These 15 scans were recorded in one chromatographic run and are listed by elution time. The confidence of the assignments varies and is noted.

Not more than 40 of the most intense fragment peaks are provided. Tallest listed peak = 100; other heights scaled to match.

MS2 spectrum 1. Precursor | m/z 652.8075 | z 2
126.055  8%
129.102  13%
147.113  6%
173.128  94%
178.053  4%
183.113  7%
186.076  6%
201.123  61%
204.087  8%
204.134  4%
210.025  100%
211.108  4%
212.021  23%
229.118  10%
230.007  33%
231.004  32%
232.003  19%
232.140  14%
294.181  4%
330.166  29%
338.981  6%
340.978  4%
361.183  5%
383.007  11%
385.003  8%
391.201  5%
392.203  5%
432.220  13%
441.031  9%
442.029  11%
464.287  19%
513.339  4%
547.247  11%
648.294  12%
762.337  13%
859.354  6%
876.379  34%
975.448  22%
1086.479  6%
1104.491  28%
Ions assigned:
173.128: a2
201.123: b2
876.379: y8
330.166: b3
1104.491: y10
975.448: y9
232.140: y2
762.337: y7
432.220: y4
648.294: y6
547.247: y5
229.118: VE internal
183.113: b2-H2O
859.354: y8-NH3
1086.479: y10-H2O
361.183: y3
211.108: VE-H2O internal
Proposed peptide: TVEVNNTDAEGR
Chance of being right: 0.99
Protein: Cytosol aminopeptidase domain-containing protein (PLOB_00004470, A0ABN8N9T8)

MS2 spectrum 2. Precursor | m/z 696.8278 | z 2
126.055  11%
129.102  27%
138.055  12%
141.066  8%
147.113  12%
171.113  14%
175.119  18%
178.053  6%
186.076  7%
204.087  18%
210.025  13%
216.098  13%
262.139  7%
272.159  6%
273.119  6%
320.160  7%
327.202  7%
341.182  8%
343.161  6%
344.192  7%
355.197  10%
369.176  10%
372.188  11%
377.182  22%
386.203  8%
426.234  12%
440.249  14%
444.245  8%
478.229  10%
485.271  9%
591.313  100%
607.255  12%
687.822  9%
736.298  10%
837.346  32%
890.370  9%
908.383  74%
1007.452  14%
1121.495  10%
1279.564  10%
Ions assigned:
908.383: y8
837.346: y7
129.102: y1-H2O
1007.452: y9
171.113: b2
216.098: TN internal
607.255: y5
147.113: y1
372.188: GTNV internal
1121.495: y10
1279.564: y12
369.176: b4-NH3
736.298: y6
687.822: p-H2O(2+)
890.370: y8-H2O
485.271: b5
386.203: b4
262.139: y2
272.159: b3
273.119: GTN internal
Proposed peptide: IGTNVATESEEDK
Chance of being right: 0.99
Protein: CHAT domain-containing protein (PLOB_00048571, A0ABN8PV89)

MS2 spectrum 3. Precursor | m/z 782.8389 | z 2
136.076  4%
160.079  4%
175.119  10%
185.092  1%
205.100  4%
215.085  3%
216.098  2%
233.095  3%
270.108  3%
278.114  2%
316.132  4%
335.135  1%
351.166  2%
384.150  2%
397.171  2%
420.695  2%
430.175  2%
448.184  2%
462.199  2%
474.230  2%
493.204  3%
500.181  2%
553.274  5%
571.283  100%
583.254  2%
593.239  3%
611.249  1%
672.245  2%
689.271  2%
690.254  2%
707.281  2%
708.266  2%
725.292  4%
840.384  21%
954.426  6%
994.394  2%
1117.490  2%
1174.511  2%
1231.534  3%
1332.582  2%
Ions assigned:
571.283: y5
840.384: y8
175.119: y1
954.426: y9
553.274: y5-H2O
725.292: b7
136.076: imm. Y
316.132: b3-H2O
205.100: a2
215.085: b2-H2O
593.239: b6-H2O
1231.534: y12
270.108: PGD internal
233.095: b2
384.150: NPGD internal
707.281: b7-H2O
474.230: y4
1174.511: y11
1332.582: y13
278.114: YN internal
708.266: b7-NH3
420.695: y8(2+)
430.175: b5-H2O
216.098: TGG internal
448.184: b5
583.254: a6
994.394: b10
1117.490: y10
397.171: DPPS internal
185.092: PS internal
335.135: GYN internal
611.249: b6
Proposed peptide: MTTGGYNPGDPPSDR
Chance of being right: 0.99
Protein: Uncharacterized protein (PLOB_00034785, A0ABN8P1V8)

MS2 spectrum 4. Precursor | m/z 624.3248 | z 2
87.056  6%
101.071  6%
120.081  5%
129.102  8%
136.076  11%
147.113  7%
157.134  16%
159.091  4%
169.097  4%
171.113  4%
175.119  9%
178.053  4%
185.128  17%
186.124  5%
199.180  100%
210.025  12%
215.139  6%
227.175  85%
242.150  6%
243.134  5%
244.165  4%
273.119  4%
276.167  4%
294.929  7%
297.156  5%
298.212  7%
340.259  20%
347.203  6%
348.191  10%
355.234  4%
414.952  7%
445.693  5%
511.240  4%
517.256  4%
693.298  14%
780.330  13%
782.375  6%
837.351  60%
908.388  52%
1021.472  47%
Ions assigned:
199.180: a2
227.175: b2
837.351: y8
908.388: y9
1021.472: y10
340.259: b3
185.128: LA internal
157.134: LA-CO internal
693.298: y6
780.330: y7
175.119: y1
298.212: ILA internal
242.150: LAG internal
347.203: y3
445.693: y9-H2O(2+)
355.234: ILAG internal
273.119: AGSG internal
511.240: y10(2+)
276.167: y2
Proposed peptide: LILAGSGC[Carbamidomethyl]EATR
Chance of being right: 0.99
Protein: 4-hydroxy-2-oxoglutarate aldolase, mitochondrial (PLOB_00030398, A0ABN8P089)

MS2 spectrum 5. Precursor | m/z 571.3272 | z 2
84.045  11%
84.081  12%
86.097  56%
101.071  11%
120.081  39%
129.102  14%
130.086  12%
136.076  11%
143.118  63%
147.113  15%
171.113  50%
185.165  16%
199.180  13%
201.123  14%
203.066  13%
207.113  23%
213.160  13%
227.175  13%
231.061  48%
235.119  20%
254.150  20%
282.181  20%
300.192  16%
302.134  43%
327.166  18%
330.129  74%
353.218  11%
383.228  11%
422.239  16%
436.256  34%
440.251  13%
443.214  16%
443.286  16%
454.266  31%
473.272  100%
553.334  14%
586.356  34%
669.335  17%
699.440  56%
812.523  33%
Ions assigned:
473.272: y5
330.129: b3
86.097: imm. L/I
699.440: y7
231.061: b2
302.134: a3
586.356: y6
812.523: y8
327.166: PSAA internal
185.165: VI-CO internal
443.214: b4
147.113: y1
201.123: y2-NH3
129.102: y1-H2O
199.180: II-CO internal
213.160: VI internal
227.175: II internal
203.066: a2
84.081: imm. K-NH3
130.086: y1-NH3
Proposed peptide: DDVIIIPSAAK
Chance of being right: 0.99
Protein: 3-hydroxyanthranilate 3,4-dioxygenase (PLOB_00029329, A0ABN8NUX0)

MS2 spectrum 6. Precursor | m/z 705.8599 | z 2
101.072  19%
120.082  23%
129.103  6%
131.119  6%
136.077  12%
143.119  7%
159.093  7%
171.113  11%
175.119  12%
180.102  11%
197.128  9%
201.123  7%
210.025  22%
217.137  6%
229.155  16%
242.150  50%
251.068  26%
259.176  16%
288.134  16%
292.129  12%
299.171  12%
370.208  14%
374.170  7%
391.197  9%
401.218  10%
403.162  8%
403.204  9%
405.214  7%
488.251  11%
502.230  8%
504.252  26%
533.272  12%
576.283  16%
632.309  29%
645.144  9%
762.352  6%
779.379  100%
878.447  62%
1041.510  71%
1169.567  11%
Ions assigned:
779.379: y6
1041.510: y8
878.447: y7
242.150: b3
632.309: y5
504.252: y4
120.082: imm. F
101.072: a2
576.283: y9-H2O(2+)
370.208: b4
136.077: imm. Y
299.171: GLQ internal
292.129: QY internal
533.272: b5
175.119: y1
1169.567: y9
171.113: GL internal
403.204: y3
391.197: QYV internal
405.214: LQY internal
143.119: GL-CO internal
762.352: y6-NH3
Proposed peptide: AGLQYVFQTNNR
Chance of being right: 0.99
Protein: Aminotransferase class V domain-containing protein (PLOB_00000158, A0ABN8MRV6)

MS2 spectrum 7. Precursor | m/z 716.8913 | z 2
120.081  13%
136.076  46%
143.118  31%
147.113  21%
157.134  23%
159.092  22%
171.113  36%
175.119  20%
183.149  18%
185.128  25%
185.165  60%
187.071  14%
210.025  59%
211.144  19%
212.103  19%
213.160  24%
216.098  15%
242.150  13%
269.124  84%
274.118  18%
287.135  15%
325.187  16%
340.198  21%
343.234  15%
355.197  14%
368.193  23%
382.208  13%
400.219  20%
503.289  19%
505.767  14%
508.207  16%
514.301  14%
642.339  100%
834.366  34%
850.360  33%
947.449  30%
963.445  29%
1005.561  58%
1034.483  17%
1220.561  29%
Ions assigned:
1005.561: y9
171.113: b2
143.118: a2
147.113: y1
503.289: y9(2+)
120.081: imm. F
242.150: b3
Proposed peptide: GLAGEPAEFTIVTK
Chance of being right: 0.90
Protein: Calponin-homology (CH) domain-containing protein (PLOB_00019241, A0ABN8RDG1)

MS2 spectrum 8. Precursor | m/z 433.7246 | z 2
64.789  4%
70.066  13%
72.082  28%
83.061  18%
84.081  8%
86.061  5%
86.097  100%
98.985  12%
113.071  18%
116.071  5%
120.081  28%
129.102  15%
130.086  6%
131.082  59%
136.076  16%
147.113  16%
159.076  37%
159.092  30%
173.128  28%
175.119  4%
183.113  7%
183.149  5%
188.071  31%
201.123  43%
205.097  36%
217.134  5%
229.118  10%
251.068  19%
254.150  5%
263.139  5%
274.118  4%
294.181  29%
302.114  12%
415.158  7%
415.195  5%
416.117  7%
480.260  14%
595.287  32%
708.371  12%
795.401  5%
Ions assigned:
86.097: imm. L/I
131.082: a2
201.123: SI internal
159.076: b2
595.287: y4
159.092: imm. W
294.181: y2
120.081: imm. F
173.128: SI-CO internal
147.113: y1
129.102: y1-H2O
480.260: y3
302.114: DW internal
708.371: y5
229.118: ID internal
84.081: imm. K-NH3
183.113: SI-H2O internal
130.086: y1-NH3
795.401: y6
254.150: b3-H2O
415.195: IDW internal
274.118: DW-CO internal
Proposed peptide: ASIDWFK
Chance of being right: 0.99
Protein: inorganic diphosphatase (PLOB_00001325, A0ABN8Q2F2)

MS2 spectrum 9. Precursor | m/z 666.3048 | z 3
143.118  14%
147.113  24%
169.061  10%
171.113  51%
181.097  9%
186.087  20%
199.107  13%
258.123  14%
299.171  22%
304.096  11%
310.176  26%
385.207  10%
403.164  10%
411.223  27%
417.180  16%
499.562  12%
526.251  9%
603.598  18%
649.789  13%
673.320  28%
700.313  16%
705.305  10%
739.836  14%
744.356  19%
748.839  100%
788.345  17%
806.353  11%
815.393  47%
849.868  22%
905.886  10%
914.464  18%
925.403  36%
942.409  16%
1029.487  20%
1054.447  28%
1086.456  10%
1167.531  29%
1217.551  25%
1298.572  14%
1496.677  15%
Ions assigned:
748.839: y12(2+)
171.113: b2
925.403: y7
1167.531: y9
1054.447: y8
673.320: y5
411.223: y3
310.176: y2
147.113: y1
849.868: y14(2+)
299.171: b3
186.087: GQ internal
788.345: y6
700.313: y11(2+)
942.409: y16(2+)
1496.677: y12
143.118: a2
739.836: y12-H2O(2+)
1298.572: y10
199.107: PT internal
649.789: y10(2+)
806.353: y13(2+)
526.251: y4
181.097: PT-H2O internal
Proposed peptide: LGQSDPTMLEHDFDTYK
Chance of being right: 0.99
Likely interfering peptide: IGMDVAASEFYK (2+), giving b4 417.180, y6 744.356, y7 815.393, y8 914.464, y9 1029.487, y11 1217.551

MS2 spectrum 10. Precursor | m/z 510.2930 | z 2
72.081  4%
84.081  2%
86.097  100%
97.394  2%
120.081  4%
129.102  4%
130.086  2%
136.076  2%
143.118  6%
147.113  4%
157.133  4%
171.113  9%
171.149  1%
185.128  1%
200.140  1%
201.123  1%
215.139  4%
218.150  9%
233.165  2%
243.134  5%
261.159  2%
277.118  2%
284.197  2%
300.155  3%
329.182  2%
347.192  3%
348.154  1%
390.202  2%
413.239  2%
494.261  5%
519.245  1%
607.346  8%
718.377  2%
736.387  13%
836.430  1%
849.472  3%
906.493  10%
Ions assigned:
86.097: imm. L/I
736.387: y6
906.493: y8
218.150: y2
171.113: b2
607.346: y5
143.118: a2
494.261: y4
243.134: IE internal
120.081: imm. F
129.102: y1-H2O
147.113: y1
215.139: IE-CO internal
849.472: y7
300.155: GIE internal
347.192: y3
277.118: FE internal
329.182: y3-H2O
413.239: b4
284.197: b3
84.081: imm. K-NH3
718.377: y6-H2O
130.086: y1-NH3
390.202: ELF internal
233.165: LF-CO internal
261.159: LF internal
348.154: FEA internal
201.123: y2-NH3
200.140: y2-H2O
519.245: ELFE internal
Proposed peptide: LGIELFEAK
Chance of being right: 0.99
Protein: Glycosyltransferase (PLOB_00009608, A0ABN8QT91)

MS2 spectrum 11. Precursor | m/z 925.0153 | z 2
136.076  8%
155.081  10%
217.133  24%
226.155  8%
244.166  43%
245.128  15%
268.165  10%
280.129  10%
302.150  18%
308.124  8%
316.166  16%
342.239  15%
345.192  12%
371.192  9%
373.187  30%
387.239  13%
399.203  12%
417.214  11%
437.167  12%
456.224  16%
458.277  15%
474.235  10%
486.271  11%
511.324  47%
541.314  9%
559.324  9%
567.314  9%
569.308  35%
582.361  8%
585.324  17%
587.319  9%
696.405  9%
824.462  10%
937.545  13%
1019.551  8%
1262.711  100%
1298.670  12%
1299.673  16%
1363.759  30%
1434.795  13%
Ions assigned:
1262.711: y12
511.324: y5
244.166: y2
569.308: b6-H2O
373.187: GPFA internal
1363.759: y13
217.133: PF-CO internal
302.150: GPF internal
316.166: PFA internal
458.277: a5
245.128: PF internal
1434.795: y14
937.545: y9
417.214: PFAT internal
486.271: b5
268.165: b3
155.081: GP internal
824.462: y8
696.405: y7
587.319: b6
567.314: PDIIQ internal
559.324: a6
582.361: y6
226.155: y2-H2O
Proposed peptide: IGPFATPDIIQNAPGLPK
Chance of being right: 0.99
Protein: Acetyl-coenzyme A synthetase (PLOB_00004137, A0ABN8QA23)

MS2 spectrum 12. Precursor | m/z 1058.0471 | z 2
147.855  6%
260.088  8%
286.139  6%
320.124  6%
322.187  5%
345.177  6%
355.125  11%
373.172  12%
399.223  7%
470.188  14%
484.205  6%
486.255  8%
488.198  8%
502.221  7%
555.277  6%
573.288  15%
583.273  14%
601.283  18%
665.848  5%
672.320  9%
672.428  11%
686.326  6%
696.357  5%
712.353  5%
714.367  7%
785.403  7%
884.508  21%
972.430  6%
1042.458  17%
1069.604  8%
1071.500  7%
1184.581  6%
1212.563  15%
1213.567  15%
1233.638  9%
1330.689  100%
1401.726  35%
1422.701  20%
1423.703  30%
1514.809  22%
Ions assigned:
1330.689: y12
1401.726: y13
1514.809: y14
884.508: y8
601.283: b6
573.288: a6
1213.567: b12-H2O
583.273: b6-H2O
470.188: b5-H2O
373.172: SDGI internal
672.428: y6
1233.638: y11
260.088: SDG internal
488.198: b5
785.403: b8
714.367: b7
399.223: DGII internal
286.139: DGI internal
696.357: b7-H2O
665.848: y12(2+)
Proposed peptide: EVSDGIIAPGYEPDALEVLK
Chance of being right: 0.90
Protein: Bifunctional purine biosynthesis protein ATIC (PLOB_00023321, A0ABN8RPI5)

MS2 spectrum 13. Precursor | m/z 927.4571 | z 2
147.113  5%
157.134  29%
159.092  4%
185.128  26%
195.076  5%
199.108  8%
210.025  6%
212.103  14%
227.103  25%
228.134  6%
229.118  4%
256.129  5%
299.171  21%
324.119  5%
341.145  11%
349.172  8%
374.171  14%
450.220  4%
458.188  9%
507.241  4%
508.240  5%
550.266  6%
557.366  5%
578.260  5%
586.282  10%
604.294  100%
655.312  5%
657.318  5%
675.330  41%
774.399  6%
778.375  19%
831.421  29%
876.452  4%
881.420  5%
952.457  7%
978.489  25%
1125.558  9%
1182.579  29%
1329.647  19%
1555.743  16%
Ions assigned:
604.294: y6
675.330: y7
1182.579: y12
157.134: a2
831.421: y9
185.128: b2
978.489: y10
227.103: PE internal
299.171: b3
1329.647: y13
778.375: y15(2+)
1555.743: y15
212.103: NP internal
374.171: PEF internal
341.145: NPE internal
586.282: y6-H2O
1125.558: y11
458.188: PGTSD internal
199.108: PE-CO internal
349.172: y3
228.134: IN internal
774.399: y8
147.113: y1
256.129: PGT internal
508.240: b5-NH3
657.318: y7-H2O
655.312: b6-NH3
578.260: PEFGF internal
450.220: y4
507.241: y5
Proposed peptide: AINPEFGFFGVAPGTSDK
Chance of being right: 0.99
Protein: phosphoenolpyruvate carboxykinase (GTP) (PLOB_00004380, A0ABN8QEI3)

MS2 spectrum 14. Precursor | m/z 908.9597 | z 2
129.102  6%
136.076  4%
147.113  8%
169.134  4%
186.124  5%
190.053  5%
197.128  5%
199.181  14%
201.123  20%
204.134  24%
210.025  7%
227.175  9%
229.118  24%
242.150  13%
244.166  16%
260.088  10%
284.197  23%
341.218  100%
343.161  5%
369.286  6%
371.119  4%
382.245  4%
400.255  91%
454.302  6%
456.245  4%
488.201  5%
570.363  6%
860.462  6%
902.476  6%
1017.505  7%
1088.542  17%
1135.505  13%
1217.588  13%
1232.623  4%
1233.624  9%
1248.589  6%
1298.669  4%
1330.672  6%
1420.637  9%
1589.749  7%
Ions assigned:
341.218: LGLG internal
400.255: y4
204.134: y2
284.197: b3
199.181: a2
1135.505: y11
227.175: b2
1420.637: y14
147.113: y1
129.102: y1-H2O
570.363: y6
454.302: b5
1248.589: y12
343.161: GLGD internal
186.124: y2-H2O
382.245: y4-H2O
Proposed peptide: ILGLGDLGC[Carbamidomethyl]C[Carbamidomethyl]GMGIPVGK
Chance of being right: 0.99
Protein: Malic enzyme (PLOB_00049189, A0ABN8Q0Q1)

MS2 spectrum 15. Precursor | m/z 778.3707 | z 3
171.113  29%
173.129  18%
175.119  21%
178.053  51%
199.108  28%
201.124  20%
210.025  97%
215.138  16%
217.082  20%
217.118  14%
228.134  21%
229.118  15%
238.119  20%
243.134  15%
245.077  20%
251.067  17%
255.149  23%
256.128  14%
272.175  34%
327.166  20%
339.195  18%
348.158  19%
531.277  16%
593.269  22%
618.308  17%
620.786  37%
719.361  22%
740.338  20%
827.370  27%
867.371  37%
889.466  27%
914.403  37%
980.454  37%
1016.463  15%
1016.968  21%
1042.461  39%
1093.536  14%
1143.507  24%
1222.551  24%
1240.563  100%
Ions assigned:
1240.563: y12
1042.461: y10
620.786: y12(2+)
914.403: y8
867.371: b7
980.454: b8
171.113: PT-CO internal
199.108: PT internal
827.370: y7
1143.507: y11
1222.551: y12-H2O
593.269: y5
175.119: y1
238.119: PTG-H2O internal
740.338: y6
327.166: PTGA internal
217.082: SE internal
1093.536: b9
256.128: PTG internal
Proposed peptide: LAM[Oxidation]QEFMLLPTGASSFSEAMR
Chance of being right: 0.65
Other contenders: LAMQEFM[Oxidation]LLPTGASSFSEAMR (0.35)
Protein: Enolase (PLOB_00039438, A0ABN8MYC1)

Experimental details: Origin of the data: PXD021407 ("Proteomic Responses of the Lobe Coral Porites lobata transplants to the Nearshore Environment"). The sample originates from Porites lobata. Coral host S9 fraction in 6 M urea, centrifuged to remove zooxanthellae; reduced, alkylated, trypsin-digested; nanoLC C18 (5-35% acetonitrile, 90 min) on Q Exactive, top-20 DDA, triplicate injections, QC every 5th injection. Proteins were digested with trypsin. Mass spectrometer: Q Exactive. Fragmentation method: HCD.